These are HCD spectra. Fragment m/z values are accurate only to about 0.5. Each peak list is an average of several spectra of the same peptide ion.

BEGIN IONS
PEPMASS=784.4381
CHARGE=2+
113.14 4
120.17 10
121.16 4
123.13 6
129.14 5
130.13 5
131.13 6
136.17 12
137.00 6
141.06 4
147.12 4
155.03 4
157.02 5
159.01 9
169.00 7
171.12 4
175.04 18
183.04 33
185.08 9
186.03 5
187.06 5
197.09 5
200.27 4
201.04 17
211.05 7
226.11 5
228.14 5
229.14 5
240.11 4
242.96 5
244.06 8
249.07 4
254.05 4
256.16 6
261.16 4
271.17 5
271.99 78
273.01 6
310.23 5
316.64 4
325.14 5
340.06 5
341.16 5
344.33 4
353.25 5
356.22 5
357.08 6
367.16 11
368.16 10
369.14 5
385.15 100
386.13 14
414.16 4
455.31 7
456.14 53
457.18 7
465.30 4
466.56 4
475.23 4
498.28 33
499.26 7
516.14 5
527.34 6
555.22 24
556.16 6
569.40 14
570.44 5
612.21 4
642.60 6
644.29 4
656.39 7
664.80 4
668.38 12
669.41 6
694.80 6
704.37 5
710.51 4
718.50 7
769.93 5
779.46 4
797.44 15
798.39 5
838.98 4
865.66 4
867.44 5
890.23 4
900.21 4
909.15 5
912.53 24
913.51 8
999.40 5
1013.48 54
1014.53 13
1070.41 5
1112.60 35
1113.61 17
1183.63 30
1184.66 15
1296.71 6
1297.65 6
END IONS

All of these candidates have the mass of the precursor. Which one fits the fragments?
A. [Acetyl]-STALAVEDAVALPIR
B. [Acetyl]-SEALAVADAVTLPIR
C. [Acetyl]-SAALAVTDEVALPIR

Choice C, [Acetyl]-SAALAVTDEVALPIR.

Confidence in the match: almost certain
Peak labels: 175.04 y1 +R, 498.28 y4 +LPI, 569.40 y5 +A, 668.38 y6 +V, 797.44 y7 +E, 912.53 y8 +D, 1013.48 y9 +T, 1112.60 y10 +V, 1183.63 y11 +A, 1296.71 y12 +L, 130.13 b1 +[Acetyl]-S, 201.04 b2 +A, 271.99 b3 +A, 456.14 b5 +LA, 555.22 b6 +V, 656.39 b7 +T, 999.40 b10 +DEV, 1070.41 b11 +A, 157.02 y1-18, 271.17 y2-17, 779.46 y7-18, 183.04 b2-18, 254.05 b3-18, 244.06 a3, 357.08 a4, 527.34 a6, 367.16 b4-18 or y3-18, 385.15 b4 or y3, 457.18 b5 13C, 499.26 y4 13C, 556.16 b6 13C, 570.44 y5 13C, 669.41 y6 13C, 798.39 y7 13C, 913.51 y8 13C, 1014.53 y9 13C, 1113.61 y10 13C, 1184.66 y11 13C, 1297.65 y12 13C